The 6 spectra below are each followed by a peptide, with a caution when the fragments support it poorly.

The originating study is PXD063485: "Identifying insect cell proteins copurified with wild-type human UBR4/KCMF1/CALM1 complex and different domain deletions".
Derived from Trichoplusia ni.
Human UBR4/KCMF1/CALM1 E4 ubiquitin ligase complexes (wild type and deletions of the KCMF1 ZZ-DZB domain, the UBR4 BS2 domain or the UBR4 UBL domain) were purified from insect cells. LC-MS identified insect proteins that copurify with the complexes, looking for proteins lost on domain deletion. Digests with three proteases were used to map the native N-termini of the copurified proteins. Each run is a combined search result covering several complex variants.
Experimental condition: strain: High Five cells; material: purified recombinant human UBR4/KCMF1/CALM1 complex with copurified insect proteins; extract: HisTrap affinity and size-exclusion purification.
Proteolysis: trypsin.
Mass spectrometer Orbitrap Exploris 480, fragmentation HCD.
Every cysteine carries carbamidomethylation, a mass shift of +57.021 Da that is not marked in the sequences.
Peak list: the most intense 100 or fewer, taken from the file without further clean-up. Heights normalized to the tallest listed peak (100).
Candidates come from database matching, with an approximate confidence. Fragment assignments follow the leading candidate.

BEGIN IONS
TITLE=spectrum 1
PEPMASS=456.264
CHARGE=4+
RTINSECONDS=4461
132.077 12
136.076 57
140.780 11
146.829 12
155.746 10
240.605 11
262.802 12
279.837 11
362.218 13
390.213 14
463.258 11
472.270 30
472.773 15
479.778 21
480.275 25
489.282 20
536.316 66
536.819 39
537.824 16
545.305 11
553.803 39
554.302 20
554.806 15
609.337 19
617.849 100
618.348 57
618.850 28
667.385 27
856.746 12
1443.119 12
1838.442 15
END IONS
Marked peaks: 479.778: y7++ | 536.316: y8++ | 617.849: y9++ | 667.385: y10++ | 390.213: b2 | 489.282: b3 | 609.337: y9-NH3++ | 362.218: a2 | 136.076: imm Y | 536.819: y8++ iso1 | 618.348: y9++ iso1 | 618.850: y9++ iso2
Best hit: K[GG]FVVYIERIQREK, good
Elemental formula: C83H136N24O22
Share of listed intensity explained: 61%
Cleavages seen: 5 of 12
Taxon: Trichoplusia ni

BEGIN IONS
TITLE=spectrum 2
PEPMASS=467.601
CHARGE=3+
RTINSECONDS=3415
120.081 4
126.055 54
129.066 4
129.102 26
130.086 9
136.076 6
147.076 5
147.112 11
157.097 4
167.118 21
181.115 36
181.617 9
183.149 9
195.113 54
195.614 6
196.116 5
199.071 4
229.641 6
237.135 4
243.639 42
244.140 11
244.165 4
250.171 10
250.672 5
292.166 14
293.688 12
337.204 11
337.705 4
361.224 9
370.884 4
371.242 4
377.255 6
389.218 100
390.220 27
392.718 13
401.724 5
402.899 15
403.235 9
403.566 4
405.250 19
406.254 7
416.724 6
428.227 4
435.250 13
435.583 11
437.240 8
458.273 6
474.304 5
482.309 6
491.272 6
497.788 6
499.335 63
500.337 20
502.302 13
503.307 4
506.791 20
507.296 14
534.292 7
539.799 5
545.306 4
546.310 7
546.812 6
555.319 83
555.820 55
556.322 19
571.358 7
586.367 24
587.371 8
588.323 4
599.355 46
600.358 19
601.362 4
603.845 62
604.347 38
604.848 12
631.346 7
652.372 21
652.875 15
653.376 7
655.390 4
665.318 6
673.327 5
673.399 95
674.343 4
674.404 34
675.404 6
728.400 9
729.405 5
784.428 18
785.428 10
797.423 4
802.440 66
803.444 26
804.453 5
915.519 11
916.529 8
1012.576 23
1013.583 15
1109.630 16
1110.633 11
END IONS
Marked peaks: no ion series assigned
Best hit: unassigned

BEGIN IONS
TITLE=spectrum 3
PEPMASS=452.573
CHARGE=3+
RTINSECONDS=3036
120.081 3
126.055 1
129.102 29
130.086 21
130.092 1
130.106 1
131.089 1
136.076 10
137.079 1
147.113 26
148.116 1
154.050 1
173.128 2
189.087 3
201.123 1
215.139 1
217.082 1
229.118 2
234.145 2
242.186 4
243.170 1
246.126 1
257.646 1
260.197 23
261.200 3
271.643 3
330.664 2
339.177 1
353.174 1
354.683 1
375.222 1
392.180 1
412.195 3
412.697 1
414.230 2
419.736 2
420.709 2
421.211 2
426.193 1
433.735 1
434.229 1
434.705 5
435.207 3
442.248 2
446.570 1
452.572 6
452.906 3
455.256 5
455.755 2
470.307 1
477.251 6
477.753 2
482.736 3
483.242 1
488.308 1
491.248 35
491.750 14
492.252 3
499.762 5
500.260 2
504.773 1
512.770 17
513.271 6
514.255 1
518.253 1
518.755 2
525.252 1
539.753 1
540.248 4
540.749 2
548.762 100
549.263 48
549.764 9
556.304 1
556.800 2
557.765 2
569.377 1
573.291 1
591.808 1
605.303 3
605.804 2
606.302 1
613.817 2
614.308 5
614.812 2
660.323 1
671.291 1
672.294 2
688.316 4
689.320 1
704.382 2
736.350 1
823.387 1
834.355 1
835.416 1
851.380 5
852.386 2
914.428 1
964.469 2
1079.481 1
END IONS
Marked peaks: 147.113: y1 | 260.197: y2 | 375.222: y3 | 488.308: y4 | 414.230: y9+++ | 271.643: b4++ | 353.174: b5++ | 434.705: b6++ | 491.248: b7++ | 548.762: b8++ | 605.303: b9++ | 129.102: y1-H2O | 130.086: y1-NH3 | 242.186: y2-H2O | 243.170: y2-NH3 | 525.252: b4-NH3 | 688.316: b5-NH3 | 851.380: b6-NH3 | 426.193: b6-NH3++ | 964.469: b7-NH3 | 482.736: b7-NH3++ | 1079.481: b8-NH3 | 539.753: b8-H2O++ | 540.248: b8-NH3++ | 446.570: p-H2O+++ | 452.572: p+++ | 201.123: internal LD-CO | 229.118: internal LD | 392.180: internal YLD | 136.076: imm Y | 130.106: y1-H2O iso1 | 131.089: y1-NH3 iso1 | 137.079: imm Y iso1 | 148.116: y1 iso1 | 261.200: y2 iso1 | 435.207: b6++ iso1 | 452.906: p+++ iso1 | 483.242: b7-NH3++ iso1 | 491.750: b7++ iso1 | 492.252: b7++ iso2 | 540.749: b8-NH3++ iso1 | 549.263: b8++ iso1 | 549.764: b8++ iso2 | 605.804: b9++ iso1 | 606.302: b9++ iso2 | 689.320: b5-NH3 iso1 | 852.386: b6-NH3 iso1
Best hit: DNRRYYLDLK, good
Elemental formula: C60H94N18O18
Share of listed intensity explained: 78%
Cleavages seen: 7 of 9
Taxon: Trichoplusia ni

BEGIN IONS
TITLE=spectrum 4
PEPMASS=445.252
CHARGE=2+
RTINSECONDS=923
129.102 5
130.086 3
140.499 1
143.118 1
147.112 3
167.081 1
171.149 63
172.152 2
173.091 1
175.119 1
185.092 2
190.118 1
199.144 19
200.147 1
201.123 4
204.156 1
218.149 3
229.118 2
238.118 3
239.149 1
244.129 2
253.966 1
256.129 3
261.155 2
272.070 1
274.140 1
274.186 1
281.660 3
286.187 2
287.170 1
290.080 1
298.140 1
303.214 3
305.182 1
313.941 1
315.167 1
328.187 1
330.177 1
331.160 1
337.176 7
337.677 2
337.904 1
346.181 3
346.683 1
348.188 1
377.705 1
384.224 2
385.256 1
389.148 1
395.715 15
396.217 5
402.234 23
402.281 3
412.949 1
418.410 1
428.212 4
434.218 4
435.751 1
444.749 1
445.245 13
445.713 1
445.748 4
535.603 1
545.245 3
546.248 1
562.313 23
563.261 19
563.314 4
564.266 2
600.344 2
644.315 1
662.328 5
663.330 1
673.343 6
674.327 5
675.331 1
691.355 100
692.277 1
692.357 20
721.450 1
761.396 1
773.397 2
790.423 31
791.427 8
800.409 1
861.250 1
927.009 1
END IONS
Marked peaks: 147.112: y1 | 303.214: y2 | 402.281: y3 | 562.313: y4 | 281.660: y4++ | 691.355: y5 | 346.181: y5++ | 790.423: y6 | 395.715: y6++ | 199.144: b2 | 328.187: b3 | 129.102: y1-H2O | 130.086: y1-NH3 | 286.187: y2-NH3 | 385.256: y3-NH3 | 673.343: y5-H2O | 674.327: y5-NH3 | 337.176: y5-H2O++ | 773.397: y6-NH3 | 171.149: a2 | 201.123: internal VE-CO | 229.118: internal VE | 272.070: internal EC-H2O | 290.080: internal EC | 389.148: internal VEC | 545.245: internal ECVR | 172.152: a2 iso1 | 200.147: b2 iso1 | 337.677: y5-H2O++ iso1 | 346.683: y5++ iso1 | 396.217: y6++ iso1 | 546.248: internal ECVR iso1 | 563.314: y4 iso1 | 675.331: y5-NH3 iso1 | 692.357: y5 iso1 | 791.427: y6 iso1
Best hit: VVECVRK, firm
Elemental formula: C37H68N12O11S
Share of listed intensity explained: 74%
Cleavages seen: 6 of 6
Taxon: Trichoplusia ni

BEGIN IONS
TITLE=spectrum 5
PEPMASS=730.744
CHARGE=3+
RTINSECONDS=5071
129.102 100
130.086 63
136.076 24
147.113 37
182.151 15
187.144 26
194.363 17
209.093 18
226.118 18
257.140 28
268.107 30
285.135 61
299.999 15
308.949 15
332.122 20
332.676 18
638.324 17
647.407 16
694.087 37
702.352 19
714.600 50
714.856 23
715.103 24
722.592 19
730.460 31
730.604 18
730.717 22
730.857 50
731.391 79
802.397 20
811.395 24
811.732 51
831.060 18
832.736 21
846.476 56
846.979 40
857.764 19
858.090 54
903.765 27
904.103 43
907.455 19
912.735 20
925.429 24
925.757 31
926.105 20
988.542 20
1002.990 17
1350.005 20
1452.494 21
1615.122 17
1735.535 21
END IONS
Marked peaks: no ion series assigned
Best hit: no reliable match

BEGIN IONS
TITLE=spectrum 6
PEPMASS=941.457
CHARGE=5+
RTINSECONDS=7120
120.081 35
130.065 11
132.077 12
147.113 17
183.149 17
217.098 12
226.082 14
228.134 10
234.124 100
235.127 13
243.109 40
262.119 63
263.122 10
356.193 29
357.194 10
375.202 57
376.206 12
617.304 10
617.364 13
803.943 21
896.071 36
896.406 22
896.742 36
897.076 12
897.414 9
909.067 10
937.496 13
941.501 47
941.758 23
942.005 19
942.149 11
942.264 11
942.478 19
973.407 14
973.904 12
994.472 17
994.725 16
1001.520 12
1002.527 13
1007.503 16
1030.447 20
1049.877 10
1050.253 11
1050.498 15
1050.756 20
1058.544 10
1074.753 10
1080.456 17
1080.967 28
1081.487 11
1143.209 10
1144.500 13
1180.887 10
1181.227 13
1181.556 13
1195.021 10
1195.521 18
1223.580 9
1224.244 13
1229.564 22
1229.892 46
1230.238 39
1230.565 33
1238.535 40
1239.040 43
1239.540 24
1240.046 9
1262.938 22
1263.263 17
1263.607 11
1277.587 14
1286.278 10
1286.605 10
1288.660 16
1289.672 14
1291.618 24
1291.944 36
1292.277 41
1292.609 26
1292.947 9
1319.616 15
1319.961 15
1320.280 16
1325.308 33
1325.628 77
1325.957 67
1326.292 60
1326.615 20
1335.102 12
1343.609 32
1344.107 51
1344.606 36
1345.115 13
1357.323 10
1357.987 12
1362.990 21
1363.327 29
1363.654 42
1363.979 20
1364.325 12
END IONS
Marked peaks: no ion series assigned
Best hit: unknown